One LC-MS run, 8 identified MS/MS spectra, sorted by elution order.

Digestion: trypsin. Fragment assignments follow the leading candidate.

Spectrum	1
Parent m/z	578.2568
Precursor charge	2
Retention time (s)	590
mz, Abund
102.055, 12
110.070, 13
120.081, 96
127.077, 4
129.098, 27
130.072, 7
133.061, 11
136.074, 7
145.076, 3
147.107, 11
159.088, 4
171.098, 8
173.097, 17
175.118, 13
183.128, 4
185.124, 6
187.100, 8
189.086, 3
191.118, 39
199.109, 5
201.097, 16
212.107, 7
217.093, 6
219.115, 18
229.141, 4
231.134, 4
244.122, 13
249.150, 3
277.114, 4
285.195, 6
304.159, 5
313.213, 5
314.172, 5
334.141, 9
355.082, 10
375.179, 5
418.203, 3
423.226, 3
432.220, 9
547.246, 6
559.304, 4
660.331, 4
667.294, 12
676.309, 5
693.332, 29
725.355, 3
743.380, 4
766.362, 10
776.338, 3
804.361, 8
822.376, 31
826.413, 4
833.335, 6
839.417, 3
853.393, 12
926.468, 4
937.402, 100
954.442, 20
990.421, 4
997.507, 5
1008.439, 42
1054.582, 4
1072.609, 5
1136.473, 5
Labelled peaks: 175.118 is y1, 304.159 is y2, 432.220 is y3, 693.332 is y5, 822.376 is y6, 937.402 is y7, 1008.439 is y8, 219.115 is b2, 334.141 is b3, 676.309 is y5-17, 804.361 is y6-18, 990.421 is y8-18, 191.118 is a2, 102.055 is Imm-E, 120.081 is Imm-F
ID: FADENFQER - 0.99
Precursor error: -0.2 ppm
Neutral mass: 1154.499 Da
Residues whose order the peaks leave open: N5-F6

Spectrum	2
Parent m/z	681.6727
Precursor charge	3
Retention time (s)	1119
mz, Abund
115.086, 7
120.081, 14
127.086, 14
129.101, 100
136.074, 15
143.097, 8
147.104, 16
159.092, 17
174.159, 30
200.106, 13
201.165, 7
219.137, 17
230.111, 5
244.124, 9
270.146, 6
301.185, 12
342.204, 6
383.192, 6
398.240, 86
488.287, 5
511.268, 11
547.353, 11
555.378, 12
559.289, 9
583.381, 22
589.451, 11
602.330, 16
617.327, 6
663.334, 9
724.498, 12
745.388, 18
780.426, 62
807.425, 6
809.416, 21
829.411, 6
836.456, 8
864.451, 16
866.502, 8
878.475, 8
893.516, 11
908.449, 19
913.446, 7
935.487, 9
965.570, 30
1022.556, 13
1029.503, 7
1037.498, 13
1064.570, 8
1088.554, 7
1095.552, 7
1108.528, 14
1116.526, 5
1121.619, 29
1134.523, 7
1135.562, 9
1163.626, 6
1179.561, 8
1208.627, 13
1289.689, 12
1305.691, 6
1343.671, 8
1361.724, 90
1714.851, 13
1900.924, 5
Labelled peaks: 488.287 is y4, 617.327 is y5, 745.388 is y7, 908.449 is y8, 1037.498 is y9, 1108.528 is y10, 1179.561 is y11, 829.411 is y16(2+), 1714.851 is y17, 1900.924 is y18, 864.451 is b9, 935.487 is b10, 1135.562 is b12, 559.289 is b12-18(2+), 115.086 is a2, 836.456 is a9, 136.074 is Imm-Y, 159.092 is Imm-W
ID: AAWGKVGGHAAEYGAEALER - 0.99
Precursor error: -0.4 ppm
Neutral mass: 2041.996 Da
Residues whose order the peaks leave open: K5-H9, G14-A15, A17-R20

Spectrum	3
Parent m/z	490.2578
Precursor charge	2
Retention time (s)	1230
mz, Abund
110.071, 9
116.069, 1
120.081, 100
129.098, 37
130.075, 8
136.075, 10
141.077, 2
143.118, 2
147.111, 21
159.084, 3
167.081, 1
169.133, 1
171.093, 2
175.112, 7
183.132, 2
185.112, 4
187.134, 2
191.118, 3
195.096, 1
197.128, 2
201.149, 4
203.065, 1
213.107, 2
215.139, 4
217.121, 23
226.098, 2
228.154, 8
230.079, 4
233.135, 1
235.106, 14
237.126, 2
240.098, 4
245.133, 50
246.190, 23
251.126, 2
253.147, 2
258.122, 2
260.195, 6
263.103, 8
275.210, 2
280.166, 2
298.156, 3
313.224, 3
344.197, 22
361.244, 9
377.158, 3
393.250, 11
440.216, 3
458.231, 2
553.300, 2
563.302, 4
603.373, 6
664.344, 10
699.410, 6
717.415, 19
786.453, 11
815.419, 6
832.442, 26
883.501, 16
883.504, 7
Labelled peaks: 147.111 is y1, 260.195 is y2, 361.244 is y3, 603.373 is y5, 717.415 is y6, 832.442 is y7, 263.103 is b2, 699.410 is y6-18, 815.419 is y7-17, 235.106 is a2, 197.128 is internal TL-18, 215.139 is internal TL, 230.079 is internal DN, 120.081 is Imm-F
ID: FDNLETLK - 0.99
Precursor error: -1.2 ppm
Neutral mass: 978.501 Da
Residues whose order the peaks leave open: L4-E5

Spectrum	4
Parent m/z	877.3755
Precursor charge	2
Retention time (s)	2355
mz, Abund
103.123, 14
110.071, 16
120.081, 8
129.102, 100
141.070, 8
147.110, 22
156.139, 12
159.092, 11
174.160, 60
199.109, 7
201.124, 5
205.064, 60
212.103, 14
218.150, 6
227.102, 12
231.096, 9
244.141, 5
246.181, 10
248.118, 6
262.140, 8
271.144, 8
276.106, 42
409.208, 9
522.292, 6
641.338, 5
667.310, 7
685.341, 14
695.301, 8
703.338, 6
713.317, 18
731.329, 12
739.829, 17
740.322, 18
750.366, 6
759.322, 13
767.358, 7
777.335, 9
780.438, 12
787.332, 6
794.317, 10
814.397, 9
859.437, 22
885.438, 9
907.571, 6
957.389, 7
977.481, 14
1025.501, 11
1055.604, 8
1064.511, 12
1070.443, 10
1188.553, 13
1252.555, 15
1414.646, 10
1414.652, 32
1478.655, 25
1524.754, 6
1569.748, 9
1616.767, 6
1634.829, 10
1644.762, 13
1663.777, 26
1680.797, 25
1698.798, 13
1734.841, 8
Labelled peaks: 147.110 is y1, 262.140 is y2, 409.208 is y3, 522.292 is y4, 814.397 is y6, 885.438 is y7, 1252.555 is y10, 1478.655 is y12, 739.829 is y12(2+), 205.064 is b2, 129.102 is y1-18, 1188.553 is y10-64, 1414.652 is y12-64, 212.103 is b3-64, 120.081 is Imm-F
ID: M(ox)GAPEYGM(ox)AEYLFDK - 0.99
Precursor error: -0.6 ppm
Neutral mass: 1752.736 Da
Residues whose order the peaks leave open: M1-G2, P4-E5, Y6-M8, E10-Y11

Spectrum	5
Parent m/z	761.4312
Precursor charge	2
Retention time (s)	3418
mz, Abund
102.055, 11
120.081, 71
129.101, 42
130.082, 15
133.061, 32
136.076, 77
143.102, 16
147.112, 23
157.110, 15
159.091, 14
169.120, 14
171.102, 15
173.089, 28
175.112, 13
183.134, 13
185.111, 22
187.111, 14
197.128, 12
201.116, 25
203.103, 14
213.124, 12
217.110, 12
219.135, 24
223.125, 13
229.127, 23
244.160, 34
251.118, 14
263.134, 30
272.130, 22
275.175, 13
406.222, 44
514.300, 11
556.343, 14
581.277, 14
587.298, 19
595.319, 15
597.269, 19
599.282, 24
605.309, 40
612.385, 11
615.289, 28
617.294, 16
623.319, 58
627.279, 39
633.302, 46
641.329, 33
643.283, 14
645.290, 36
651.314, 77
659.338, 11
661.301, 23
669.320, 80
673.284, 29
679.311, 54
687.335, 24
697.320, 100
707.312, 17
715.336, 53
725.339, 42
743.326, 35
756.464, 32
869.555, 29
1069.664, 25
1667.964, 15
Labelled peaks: 147.112 is y1, 556.343 is y5, 756.464 is y7, 869.555 is y8, 1069.664 is y10, 203.103 is b2, 129.101 is y1-18, 136.076 is Imm-Y
ID: TTSYSLLSIAQLPK - 0.90
Precursor error: +1.9 ppm
Neutral mass: 1520.848 Da
Residues whose order the peaks leave open: S3-Y4, S5-L6, S8-I9, A10-P13

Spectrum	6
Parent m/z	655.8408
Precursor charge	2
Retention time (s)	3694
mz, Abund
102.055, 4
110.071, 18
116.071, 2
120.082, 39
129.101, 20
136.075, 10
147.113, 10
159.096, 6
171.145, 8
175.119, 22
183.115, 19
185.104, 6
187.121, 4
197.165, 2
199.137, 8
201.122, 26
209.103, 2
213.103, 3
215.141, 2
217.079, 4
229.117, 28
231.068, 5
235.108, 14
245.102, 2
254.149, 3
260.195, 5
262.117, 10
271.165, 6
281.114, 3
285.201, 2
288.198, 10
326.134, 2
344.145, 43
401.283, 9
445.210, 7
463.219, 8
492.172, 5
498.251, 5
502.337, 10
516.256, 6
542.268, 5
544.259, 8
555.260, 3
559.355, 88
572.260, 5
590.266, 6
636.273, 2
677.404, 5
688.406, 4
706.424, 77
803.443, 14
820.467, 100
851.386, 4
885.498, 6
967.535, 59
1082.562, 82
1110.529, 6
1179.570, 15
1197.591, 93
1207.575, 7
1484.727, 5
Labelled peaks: 175.119 is y1, 401.283 is y3, 502.337 is y4, 559.355 is y5, 706.424 is y6, 820.467 is y7, 967.535 is y8, 1082.562 is y9, 1197.591 is y10, 229.117 is b2, 344.145 is b3, 688.406 is y6-18, 803.443 is y7-17, 1179.570 is y10-18, 326.134 is b3-18, 201.122 is a2, 215.141 is internal TL, 262.117 is internal FN, 492.172 is internal DDFN, 120.082 is Imm-F
ID: IDDFNFGTLLR - 0.99
Precursor error: +0.3 ppm
Neutral mass: 1309.667 Da
Residues whose order the peaks leave open: none

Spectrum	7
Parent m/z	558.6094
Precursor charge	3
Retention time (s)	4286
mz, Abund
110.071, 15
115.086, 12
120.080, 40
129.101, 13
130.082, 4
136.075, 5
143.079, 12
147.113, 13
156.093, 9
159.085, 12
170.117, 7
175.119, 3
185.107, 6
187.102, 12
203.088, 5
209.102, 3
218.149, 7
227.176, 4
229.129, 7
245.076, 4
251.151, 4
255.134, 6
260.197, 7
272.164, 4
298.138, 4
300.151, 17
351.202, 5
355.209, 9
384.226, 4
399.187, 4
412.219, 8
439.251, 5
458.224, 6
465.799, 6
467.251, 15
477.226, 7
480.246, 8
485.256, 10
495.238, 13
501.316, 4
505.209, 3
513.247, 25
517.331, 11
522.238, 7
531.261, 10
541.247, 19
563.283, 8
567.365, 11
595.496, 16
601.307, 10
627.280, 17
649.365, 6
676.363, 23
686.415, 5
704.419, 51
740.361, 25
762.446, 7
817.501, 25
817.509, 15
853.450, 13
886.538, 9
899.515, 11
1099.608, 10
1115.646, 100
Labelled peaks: 147.113 is y1, 351.202 is y3, 480.246 is y4, 627.280 is y5, 740.361 is y6, 853.450 is y7, 143.079 is b2, 458.224 is b5, 129.101 is y1-18, 563.283 is y5-64, 676.363 is y6-64, 115.086 is a2, 120.080 is Imm-F
ID: AADSLTDFLIM(ox)EGFK - 0.99
Precursor error: +2.7 ppm
Neutral mass: 1672.806 Da
Residues whose order the peaks leave open: D3-L5, T6-F8, G13-F14

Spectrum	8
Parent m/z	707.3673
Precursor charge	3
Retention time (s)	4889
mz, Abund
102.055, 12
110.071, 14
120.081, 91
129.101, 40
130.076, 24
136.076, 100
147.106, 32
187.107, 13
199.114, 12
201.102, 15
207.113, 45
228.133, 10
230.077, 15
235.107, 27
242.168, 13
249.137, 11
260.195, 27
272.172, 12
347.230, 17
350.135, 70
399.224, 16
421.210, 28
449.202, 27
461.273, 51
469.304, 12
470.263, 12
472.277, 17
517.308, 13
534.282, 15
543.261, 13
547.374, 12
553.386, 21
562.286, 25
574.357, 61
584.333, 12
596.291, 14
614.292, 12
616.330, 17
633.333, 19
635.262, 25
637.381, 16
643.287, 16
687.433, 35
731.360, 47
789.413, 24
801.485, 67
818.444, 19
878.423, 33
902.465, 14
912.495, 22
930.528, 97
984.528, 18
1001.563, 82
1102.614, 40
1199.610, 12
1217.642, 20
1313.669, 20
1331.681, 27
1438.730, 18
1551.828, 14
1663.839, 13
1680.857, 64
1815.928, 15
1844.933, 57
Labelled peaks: 260.195 is y2, 347.230 is y3, 461.273 is y4, 574.357 is y5, 687.433 is y6, 801.485 is y7, 930.528 is y8, 1001.563 is y9, 1102.614 is y10, 1217.642 is y11, 1331.681 is y12, 235.107 is b2, 350.135 is b3, 449.202 is b4, 562.286 is b5, 633.333 is b6, 789.413 is b8, 129.101 is y1-18, 984.528 is y9-17, 1313.669 is y12-18, 207.113 is a2, 421.210 is a4, 228.133 is internal NL, 230.077 is internal ND, 399.224 is internal ADVL, 470.263 is internal ENLI, 102.055 is Imm-E, 136.076 is Imm-Y
ID: YADVLAGVNDTAENLINSIK - 0.99
Precursor error: +0.2 ppm
Neutral mass: 2119.080 Da
Residues whose order the peaks leave open: Y1-A2, G7-V8, I19-K20